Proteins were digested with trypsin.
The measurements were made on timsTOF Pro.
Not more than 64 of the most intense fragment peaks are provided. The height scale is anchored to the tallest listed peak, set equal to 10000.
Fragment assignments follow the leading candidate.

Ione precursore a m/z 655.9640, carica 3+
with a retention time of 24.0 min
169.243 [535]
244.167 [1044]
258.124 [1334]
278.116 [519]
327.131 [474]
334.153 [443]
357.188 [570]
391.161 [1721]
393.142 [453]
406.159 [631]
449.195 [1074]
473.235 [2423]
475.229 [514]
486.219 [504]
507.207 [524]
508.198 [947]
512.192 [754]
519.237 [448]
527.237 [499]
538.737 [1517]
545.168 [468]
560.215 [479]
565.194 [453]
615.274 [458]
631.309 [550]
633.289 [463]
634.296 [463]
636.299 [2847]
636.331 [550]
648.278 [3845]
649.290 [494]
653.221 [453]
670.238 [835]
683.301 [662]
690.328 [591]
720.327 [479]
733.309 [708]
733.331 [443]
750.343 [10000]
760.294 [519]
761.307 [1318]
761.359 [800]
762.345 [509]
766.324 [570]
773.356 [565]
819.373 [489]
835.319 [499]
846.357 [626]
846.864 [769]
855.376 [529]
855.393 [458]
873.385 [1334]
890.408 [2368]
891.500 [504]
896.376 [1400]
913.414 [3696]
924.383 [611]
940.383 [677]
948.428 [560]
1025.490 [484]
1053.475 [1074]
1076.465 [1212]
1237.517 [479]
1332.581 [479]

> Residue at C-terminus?
K, that is, lysine.

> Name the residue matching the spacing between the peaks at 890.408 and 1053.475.
Peak-to-peak difference 163.067; matches tyrosine (Y), residue mass 163.063.

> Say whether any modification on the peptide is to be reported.
The answer is no.

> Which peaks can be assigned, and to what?
244.167,y2
258.124,b2
278.116,internal YN
327.131,internal NDP
334.153,internal WF
391.161,internal FNE
393.142,internal YND
473.235,y4
486.219,internal NEIE
519.237,b4
538.737,y8++
636.299,y5
648.278,b5
733.309,y6-NH3
750.343,y6
761.359,b6
846.357,y13-NH3++
846.864,y13-NH3++ isotope
873.385,b7-NH3
890.408,b7
896.376,y7-NH3
913.414,y7
1053.475,b8
1076.465,y8

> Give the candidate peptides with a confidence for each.
AWFNEIEYYNYNDPK
Confidence: 99%

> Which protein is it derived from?
SCP domain-containing protein (CAS74_000890, A0A1Z8JVK7, Pichia kudriavzevii), residues 273 to 287 (not unique: other genes encoding it, 6).